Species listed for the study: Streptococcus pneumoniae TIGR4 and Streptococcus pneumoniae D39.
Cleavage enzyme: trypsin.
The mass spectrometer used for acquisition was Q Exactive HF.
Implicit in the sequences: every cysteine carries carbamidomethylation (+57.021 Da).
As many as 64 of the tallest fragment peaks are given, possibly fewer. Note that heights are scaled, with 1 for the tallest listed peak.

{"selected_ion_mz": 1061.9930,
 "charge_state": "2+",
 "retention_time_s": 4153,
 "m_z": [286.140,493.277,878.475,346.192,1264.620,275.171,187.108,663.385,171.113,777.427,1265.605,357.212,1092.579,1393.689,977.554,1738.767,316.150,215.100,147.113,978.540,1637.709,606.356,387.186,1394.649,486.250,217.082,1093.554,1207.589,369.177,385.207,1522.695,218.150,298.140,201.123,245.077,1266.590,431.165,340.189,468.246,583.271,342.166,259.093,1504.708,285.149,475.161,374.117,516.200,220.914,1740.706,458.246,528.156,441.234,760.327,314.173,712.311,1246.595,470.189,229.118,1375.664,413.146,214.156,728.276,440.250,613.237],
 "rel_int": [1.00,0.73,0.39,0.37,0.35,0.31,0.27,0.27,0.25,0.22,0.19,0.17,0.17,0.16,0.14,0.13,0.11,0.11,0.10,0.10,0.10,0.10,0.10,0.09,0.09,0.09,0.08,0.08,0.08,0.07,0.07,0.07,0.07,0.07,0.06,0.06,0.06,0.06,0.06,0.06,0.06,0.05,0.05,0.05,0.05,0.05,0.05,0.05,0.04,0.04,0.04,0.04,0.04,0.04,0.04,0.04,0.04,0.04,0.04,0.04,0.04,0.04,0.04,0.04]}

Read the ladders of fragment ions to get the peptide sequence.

Precursor: m/z 1061.9930; charge: 2+; neutral mass: 2121.971 Da.

y ladder as read from the C-terminus, with water plus a proton (19.018) as the base:
y1 147.113: +128.095 = K
y2 218.150: +71.037 = A
y3 275.171: +57.021 = G
y5 493.277: +218.106 = a gap that fits A + F (order open)
y6 606.356: +113.079 = L/I
y7 663.385: +57.029 = G
y8 777.427: +114.042 = N
y9 878.475: +101.048 = T
y10 977.554: +99.079 = V
y11 1092.579: +115.025 = D
y12 1207.589: +115.010 = D
y13 1264.620: +57.031 = G
y15 1522.695: +258.075 = a gap consistent with E + E
y16 1637.709: +115.014 = D
y17 1738.767: +101.058 = T
Delta mass, final y ion to intact peptide (MH+): 384.21 = unidentified residues

Reading from the N-terminal end, the b series starts at a proton (1.007):
b2 171.113: +170.106 = a gap that fits A + V, or G + L/I (order open)
b3 286.140: +115.027 = D
b4 385.207: +99.067 = V
b5 486.250: +101.043 = T

Sequence with mass gaps: [170.106 Da]DVTD[258.075 Da]GDDVTNGL[218.106 Da]GAK. Read L as L or I.

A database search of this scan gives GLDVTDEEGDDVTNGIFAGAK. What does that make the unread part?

170.106 Da is GL, whose residues add up to 170.106.
258.075 Da is EE, whose residues add up to 258.085.
218.106 Da is FA, whose residues add up to 218.106.
Its calculated mass is 2121.970 Da, and the precursor gives 2121.971.

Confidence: almost certain, 99%
Fragment assignments: 147.113 (y1 +K) | 218.150 (y2 +A) | 275.171 (y3 +G) | 493.277 (y5 +FA) | 606.356 (y6 +I) | 663.385 (y7 +G) | 777.427 (y8 +N) | 878.475 (y9 +T) | 977.554 (y10 +V) | 1092.579 (y11 +D) | 1207.589 (y12 +D) | 1264.620 (y13 +G) | 1522.695 (y15 +EE) | 1637.709 (y16 +D) | 1738.767 (y17 +T) | 171.113 (b2 +GL) | 286.140 (b3 +D) | 385.207 (b4 +V) | 486.250 (b5 +T) | 201.123 (y2-17) | 1246.595 (y13-18) | 1375.664 (y14-18) | 1504.708 (y15-18) | 468.246 (b5-18) | 583.271 (b6-18) | 712.311 (b7-18) | 357.212 (a4) | 187.108 (internal DV-28) | 215.100 (internal DV) | 217.082 (internal TD) | 229.118 (internal LD) | 245.077 (internal DE) | 259.093 (internal EE) | 298.140 (internal DVT-18) | 316.150 (internal DVT) | 374.117 (internal DEE)